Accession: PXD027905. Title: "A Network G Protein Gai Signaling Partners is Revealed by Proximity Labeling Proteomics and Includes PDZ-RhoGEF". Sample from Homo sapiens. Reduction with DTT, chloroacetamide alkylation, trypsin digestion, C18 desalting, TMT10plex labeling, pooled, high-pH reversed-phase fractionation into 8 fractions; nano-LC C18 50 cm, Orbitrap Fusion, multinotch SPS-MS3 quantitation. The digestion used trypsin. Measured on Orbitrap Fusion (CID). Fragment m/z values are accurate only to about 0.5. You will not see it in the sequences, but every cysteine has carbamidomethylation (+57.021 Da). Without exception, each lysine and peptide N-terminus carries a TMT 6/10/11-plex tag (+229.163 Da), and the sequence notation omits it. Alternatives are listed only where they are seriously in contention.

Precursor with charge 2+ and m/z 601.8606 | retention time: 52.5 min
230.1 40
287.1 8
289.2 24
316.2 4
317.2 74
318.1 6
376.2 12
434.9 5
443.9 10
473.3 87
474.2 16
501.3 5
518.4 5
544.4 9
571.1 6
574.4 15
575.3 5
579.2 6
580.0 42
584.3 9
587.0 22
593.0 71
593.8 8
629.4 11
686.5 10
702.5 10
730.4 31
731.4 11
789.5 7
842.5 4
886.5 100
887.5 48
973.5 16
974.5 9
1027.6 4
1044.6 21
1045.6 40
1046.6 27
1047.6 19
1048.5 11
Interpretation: SPSQTPK (0.99)
Modifications: only the fixed ones
Precursor error: -0.5 ppm
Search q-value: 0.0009
Species: Homo sapiens
Order not shown by the fragments: none
Matched peaks: y1 (376.2) | y3 (574.4) | y4 (702.5) | y5 (789.5) | y6 (886.5) | y6++ (443.9) | b1 (317.2) | b3 (501.3) | b4 (629.4) | b5 (730.4) | y6-H2O++ (434.9) | a1 (289.2) | y2 or a3 (473.3) | precursor-H2O++ (593.0) | y3 M+1 (575.3) | b5 M+1 (731.4) | y6 M+1 (887.5)